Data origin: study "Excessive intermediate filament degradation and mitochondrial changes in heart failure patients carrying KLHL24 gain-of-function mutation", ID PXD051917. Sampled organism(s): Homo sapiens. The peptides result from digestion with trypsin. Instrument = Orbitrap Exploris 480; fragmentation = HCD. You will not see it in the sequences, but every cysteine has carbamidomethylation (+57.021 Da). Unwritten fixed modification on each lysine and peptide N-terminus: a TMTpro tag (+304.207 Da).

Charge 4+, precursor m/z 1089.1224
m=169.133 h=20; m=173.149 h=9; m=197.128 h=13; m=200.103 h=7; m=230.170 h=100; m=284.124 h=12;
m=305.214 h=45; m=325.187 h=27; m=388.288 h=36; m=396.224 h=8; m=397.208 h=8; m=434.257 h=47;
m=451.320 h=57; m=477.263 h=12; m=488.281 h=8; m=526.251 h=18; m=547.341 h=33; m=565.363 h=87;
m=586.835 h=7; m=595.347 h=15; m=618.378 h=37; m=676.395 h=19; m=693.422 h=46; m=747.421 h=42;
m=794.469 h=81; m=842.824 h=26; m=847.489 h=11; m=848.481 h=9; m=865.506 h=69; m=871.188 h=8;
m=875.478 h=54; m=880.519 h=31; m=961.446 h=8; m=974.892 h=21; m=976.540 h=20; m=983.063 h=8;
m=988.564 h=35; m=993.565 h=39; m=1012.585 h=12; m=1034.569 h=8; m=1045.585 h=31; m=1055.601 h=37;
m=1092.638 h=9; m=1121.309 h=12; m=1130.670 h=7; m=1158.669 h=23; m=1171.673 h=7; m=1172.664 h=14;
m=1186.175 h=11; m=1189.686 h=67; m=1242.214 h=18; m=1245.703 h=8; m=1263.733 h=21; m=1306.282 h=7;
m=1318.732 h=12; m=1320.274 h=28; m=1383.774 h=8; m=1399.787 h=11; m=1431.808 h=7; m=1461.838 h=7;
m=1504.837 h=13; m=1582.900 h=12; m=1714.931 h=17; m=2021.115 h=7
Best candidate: ELAEQLGLSTGEKEKLPGELEPVQATQNK, almost certain, 99%
Molecular formula: C167[13C]28H326N40[15N]8O61; Theoretical neutral mass: 4352.4585 Da; Bonds covered: 23 of 28; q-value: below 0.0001; Protein's organism: Homo sapiens; Measured neutral mass: 4352.460 Da; Order not shown by the fragments: T10-K13, P17-E19
Assignments: y_2 at 565.363, y_4 at 794.469, y_5 at 865.506, y_8 at 1189.686, y_1 at 451.320, b_5 at 875.478, b_1 at 434.257, y_3 at 693.422, whole tag at 305.214, b_4 at 747.421, y_6 at 993.565, b_21 3+ at 1055.601, b_3 at 618.378, b_6 at 988.564, b_2 at 547.341, b_16 3+ at 880.519, b_7 at 1045.585, b_16 2+ at 1320.274, internal PVQ at 325.187, b_15 3+ at 842.824, b_8 at 1158.669, b_15 2+ at 1263.733, b_19 3+ at 974.892, internal PV-CO at 169.133, y_6-NH3 at 976.540, y_3-NH3 at 676.395, internal PGELE at 526.251, y_13 at 1714.931, y_8 2+ at 595.347, y_8-NH3 at 1172.664, internal PV at 197.128, y_9 at 1318.732, internal PGE at 284.124, b_21 2+ at 1582.900, b_20 3+ at 1012.585, y_5-H2O at 847.489, y_16-H2O 2+ at 1186.175, y_7 at 1092.638, y_5-NH3 at 848.481, b_13 2+ at 983.063, internal PVQA at 396.224, y_6-H2O 2+ at 488.281, internal LPGE at 397.208, b_9 at 1245.703, y_8-NH3 2+ at 586.835, y_8-H2O at 1171.673, b_19 2+ at 1461.838, internal QA at 200.103, y_10 at 1431.808, y_15 2+ at 1130.670